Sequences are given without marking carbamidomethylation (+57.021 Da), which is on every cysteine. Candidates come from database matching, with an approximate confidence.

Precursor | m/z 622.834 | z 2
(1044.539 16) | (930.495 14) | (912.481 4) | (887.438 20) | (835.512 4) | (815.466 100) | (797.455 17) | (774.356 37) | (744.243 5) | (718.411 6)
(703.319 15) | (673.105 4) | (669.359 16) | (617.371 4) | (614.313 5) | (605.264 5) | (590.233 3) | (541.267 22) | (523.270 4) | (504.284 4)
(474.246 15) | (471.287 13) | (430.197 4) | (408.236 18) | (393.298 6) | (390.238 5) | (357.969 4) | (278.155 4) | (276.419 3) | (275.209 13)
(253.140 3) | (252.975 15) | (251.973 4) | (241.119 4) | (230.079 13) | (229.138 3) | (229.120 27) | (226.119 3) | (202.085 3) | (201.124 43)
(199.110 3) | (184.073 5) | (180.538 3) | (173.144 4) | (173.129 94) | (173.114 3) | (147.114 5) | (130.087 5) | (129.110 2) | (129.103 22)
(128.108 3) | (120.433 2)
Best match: SLNDPTLNDKK - almost certain
Mods: none
Chemical formula: C52H89N15O20
Theoretical neutral mass: 1243.6408 Da
Matched intensity: 66%
Cleavages seen: 9 of 10
Species: Homo sapiens
Peak identities: y7 at 815.466, a2 at 173.129, b2 at 201.124, b10-NH3(2+) at 541.267, y1-H2O at 129.103, y7(2+) at 408.236, y7-H2O at 797.455, y9 at 1044.539, int(PTLNDK) at 669.359, y8 at 930.495, y2 at 275.209, int(ND) at 230.079, y6 at 718.411, y1 at 147.114, y1-NH3 at 130.087, parent-NH3(2+) at 614.313, y3 at 390.238, y5 at 617.371, y8-H2O at 912.481, b4 at 430.197, y4 at 504.284, int(ND-CO) at 202.085, int(PT) at 199.110

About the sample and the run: This sample is of Homo sapiens origin. The method of fragmentation was HCD.